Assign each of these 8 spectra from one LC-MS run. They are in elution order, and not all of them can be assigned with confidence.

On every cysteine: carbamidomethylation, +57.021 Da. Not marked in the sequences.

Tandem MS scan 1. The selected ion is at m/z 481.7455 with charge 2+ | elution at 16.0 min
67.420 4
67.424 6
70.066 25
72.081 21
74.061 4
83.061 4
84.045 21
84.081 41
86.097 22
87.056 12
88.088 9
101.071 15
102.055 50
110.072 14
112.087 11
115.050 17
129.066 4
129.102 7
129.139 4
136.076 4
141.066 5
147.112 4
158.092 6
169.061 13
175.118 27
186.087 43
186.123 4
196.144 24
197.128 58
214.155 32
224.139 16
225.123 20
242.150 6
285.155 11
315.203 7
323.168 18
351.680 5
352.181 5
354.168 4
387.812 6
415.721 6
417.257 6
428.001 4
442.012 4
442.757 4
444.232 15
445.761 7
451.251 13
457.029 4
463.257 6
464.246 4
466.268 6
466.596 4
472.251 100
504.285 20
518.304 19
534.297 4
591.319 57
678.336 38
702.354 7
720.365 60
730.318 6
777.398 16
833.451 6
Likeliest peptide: ANVCTK[+114.0429]R
Assignment confidence: high
Chemical formula: C37H67N15O13S; Bond coverage: 5 of 6; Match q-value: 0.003
Peaks accounted for:
67.420 4 ?
67.424 6 ?
70.066 25 ?
72.081 21 imm(V)
74.061 4 imm(T)
83.061 4 ?
84.045 21 ?
84.081 41 ?
86.097 22 ?
87.056 12 imm(N)
88.088 9 ?
101.071 15 ?
102.055 50 ?
110.072 14 ?
112.087 11 imm(R-NH3)
115.050 17 ?
129.066 4 ?
129.102 7 ?
129.139 4 ?
136.076 4 ?
141.066 5 ?
147.112 4 ?
158.092 6 a2
169.061 13 b2-NH3
175.118 27 y1
186.087 43 b2
186.123 4 ?
196.144 24 ?
197.128 58 ?
214.155 32 ?
224.139 16 ?
225.123 20 ?
242.150 6 ?
285.155 11 b3
315.203 7 ?
323.168 18 ?
351.680 5 ?
352.181 5 ?
354.168 4 ?
387.812 6 ?
415.721 6 ?
417.257 6 y2
428.001 4 ?
442.012 4 ?
442.757 4 ?
444.232 15 ?
445.761 7 ?
451.251 13 ?
457.029 4 ?
463.257 6 ?
464.246 4 ?
466.268 6 ?
466.596 4 ?
472.251 100 ?
504.285 20 ?
518.304 19 y3
534.297 4 ?
591.319 57 ?
678.336 38 y4
702.354 7 ?
720.365 60 ?
730.318 6 ?
777.398 16 y5
833.451 6 ?

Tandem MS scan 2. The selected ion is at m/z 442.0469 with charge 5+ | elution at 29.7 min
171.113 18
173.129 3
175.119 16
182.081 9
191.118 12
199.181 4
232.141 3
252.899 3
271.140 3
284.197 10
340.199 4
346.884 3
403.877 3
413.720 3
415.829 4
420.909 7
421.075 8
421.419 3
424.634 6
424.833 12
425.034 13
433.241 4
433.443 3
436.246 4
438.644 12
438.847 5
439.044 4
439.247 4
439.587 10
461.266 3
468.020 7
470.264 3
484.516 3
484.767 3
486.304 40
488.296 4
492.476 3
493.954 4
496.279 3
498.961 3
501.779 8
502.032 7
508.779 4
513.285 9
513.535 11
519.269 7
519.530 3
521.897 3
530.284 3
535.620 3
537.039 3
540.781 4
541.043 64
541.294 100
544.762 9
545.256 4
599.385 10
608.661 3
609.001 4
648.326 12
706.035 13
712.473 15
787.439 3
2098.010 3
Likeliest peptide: none found

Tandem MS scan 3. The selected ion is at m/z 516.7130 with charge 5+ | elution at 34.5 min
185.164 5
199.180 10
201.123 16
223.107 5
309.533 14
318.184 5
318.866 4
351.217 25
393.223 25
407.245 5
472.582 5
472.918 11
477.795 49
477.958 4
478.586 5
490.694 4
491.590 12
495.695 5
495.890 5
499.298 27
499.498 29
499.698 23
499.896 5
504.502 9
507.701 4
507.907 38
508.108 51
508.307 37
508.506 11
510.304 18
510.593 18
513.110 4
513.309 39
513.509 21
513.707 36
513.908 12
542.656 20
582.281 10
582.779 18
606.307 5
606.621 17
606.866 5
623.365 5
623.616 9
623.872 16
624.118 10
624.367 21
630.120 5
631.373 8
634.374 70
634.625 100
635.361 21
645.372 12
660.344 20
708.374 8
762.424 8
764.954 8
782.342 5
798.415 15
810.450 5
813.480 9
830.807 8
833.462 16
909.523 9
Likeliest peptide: unknown

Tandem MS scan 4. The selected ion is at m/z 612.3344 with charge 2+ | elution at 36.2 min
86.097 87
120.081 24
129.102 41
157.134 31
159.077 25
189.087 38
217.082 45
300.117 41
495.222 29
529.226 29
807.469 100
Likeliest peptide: SETVTFAK[+114.0429]VK
Assignment confidence: low
Peaks accounted for:
86.097 87 ?
120.081 24 imm(F)
129.102 41 y1-H2O
157.134 31 ?
159.077 25 ?
189.087 38 a2
217.082 45 b2
300.117 41 b3-H2O
495.222 29 ?
529.226 29 ?
807.469 100 y6

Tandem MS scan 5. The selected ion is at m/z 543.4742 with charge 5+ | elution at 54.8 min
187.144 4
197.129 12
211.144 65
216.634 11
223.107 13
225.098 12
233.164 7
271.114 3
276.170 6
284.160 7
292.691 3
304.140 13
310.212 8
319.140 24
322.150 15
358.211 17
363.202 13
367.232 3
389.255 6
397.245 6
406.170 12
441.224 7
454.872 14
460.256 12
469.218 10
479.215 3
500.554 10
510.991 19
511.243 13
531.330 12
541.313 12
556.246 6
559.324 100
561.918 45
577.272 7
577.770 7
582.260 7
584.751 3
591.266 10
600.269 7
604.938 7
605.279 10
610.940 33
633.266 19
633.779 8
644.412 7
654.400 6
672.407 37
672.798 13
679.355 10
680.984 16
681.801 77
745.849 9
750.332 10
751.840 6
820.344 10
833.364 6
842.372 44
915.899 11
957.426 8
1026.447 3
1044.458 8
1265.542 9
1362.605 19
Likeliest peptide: unidentified

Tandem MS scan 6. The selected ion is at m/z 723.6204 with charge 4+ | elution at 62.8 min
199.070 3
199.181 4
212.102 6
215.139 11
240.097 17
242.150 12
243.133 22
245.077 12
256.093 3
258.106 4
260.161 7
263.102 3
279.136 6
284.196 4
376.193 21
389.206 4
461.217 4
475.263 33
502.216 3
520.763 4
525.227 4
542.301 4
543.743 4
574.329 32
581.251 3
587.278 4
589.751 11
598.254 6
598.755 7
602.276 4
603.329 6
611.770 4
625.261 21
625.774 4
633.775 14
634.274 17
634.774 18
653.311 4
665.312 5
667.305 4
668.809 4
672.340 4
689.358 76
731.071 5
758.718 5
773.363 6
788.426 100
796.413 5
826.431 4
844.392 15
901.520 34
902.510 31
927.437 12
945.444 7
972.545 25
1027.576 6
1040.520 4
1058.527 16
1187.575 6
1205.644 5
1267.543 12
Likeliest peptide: no peptide assigned

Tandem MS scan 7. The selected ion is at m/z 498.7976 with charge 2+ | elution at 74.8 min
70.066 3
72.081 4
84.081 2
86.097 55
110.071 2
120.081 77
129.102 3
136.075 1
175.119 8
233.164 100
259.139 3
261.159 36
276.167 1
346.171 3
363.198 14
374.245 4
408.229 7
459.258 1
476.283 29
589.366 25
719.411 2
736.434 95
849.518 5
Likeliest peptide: none found

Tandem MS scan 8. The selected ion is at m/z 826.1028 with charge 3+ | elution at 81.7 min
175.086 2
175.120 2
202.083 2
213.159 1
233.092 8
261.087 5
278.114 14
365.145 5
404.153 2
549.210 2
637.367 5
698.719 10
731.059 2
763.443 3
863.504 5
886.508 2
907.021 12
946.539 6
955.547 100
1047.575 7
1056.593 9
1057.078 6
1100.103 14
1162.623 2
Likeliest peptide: not identified

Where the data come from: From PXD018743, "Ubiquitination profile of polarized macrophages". The analysed material came from Mus musculus. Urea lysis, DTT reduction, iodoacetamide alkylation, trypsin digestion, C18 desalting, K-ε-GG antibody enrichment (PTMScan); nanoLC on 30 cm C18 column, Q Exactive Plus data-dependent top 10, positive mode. The sample: material: macrophages; treatment: interleukin-4; extract: K-ε-GG ubiquitin remnant peptide enrichment. Protein digestion was performed with trypsin. Precursors were fragmented using HCD.